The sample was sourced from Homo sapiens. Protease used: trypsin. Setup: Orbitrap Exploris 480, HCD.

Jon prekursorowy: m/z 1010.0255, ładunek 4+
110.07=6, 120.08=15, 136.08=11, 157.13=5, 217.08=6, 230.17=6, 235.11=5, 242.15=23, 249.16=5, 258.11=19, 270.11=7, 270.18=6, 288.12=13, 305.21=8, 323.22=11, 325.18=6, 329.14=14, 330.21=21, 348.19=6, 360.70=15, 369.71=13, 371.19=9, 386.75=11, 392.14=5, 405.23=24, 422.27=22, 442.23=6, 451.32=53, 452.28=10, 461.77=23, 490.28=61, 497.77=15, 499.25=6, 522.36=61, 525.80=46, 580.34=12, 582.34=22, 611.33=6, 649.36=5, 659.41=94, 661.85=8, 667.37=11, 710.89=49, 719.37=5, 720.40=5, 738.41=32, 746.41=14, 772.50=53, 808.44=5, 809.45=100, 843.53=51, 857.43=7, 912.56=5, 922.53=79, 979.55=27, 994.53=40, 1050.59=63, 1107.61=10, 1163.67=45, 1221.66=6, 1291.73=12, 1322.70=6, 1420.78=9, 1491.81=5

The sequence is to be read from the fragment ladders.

Charge 4+ and m/z 1010.0255 put the neutral mass of the precursor at 4036.073 Da.

y ladder, starting at 19.018 for water plus a proton, read from the C-terminus:
y1 451.32: +432.30 = K(+304.21)
y2 522.36: +71.04 = A
y3 659.41: +137.05 = H
y4 772.50: +113.09 = L/I
y5 843.53: +71.03 = A
y6 994.53: +151.00 = C(+47.98)
y7 1107.61: +113.08 = L/I
y8 1221.66: +114.05 = N
y9 1322.70: +101.04 = T
Taking the last y ion from MH+ leaves 2714.38 = residues left unassigned

b ions read from the N-terminal end; the starting point is a proton (1.007):
b1 452.28: +451.27 = F with the terminal +304.21
b2 580.34: +128.06 = Q
b3 667.37: +87.03 = S
b4 738.41: +71.04 = A
b5 809.45: +71.04 = A
b6 922.53: +113.08 = L/I
b7 979.55: +57.02 = G
b8 1050.59: +71.04 = A
b9 1163.67: +113.08 = L/I
b10 1291.73: +128.06 = Q
b11 1420.78: +129.05 = E
b12 1491.81: +71.03 = A

b 1491.81 plus y 1322.70 differs from the neutral mass plus two protons by 1223.58 = residues left unassigned

That gives [+304.2071]-FQSAALGALQEA<1223.58>TNLC[+47.9847]ALHAK[+304.2071]; these steps do not settle the rest. Each L may be isoleucine.

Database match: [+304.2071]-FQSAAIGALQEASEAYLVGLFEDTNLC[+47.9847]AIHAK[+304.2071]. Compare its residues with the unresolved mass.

- SEAYLVGLFED: calculated 1223.571, observed 1223.58
Its calculated mass is 4036.075 Da, and the precursor gives 4036.073.

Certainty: fairly confident, 90%
Labelled peaks:
- 809.45: b5
- 659.41: y3
- 922.53: b6
- 1050.59: b8
- 522.36: y2
- 772.50: y4
- 451.32: y1
- 843.53: y5
- 1163.67: b9
- 994.53: y6
- 738.41: b4
- 979.55: b7
- 242.15: int LQ
- 422.27: y5(2+)
- 330.21: y3(2+)
- 258.11: int QE
- 497.77: y6(2+)
- 120.08: immonium F
- 329.14: int QEA
- 288.12: int EAS
- 580.34: b2
- 1291.73: b10
- 667.37: b3
- 136.08: immonium Y
- 386.75: y4(2+)
- 1107.61: y7
- 452.28: b1
- 371.19: int LQE
- 1420.78: b11
- 661.85: y9(2+)
- 305.21: cleaved tag
- 857.43: y12(2+)
- 270.11: int EAS-H2O
- 1221.66: y8
- 110.07: immonium H
- 611.33: y8(2+)
- 442.23: int ALQE
- 348.19: int AYL
- 217.08: int SE
- 1322.70: y9
- 270.18: int LVG
- 719.37: y10(2+)
- 1491.81: b12
- 649.36: b3-H2O
- 392.14: int FED
- 720.40: b4-H2O
- 235.11: int AY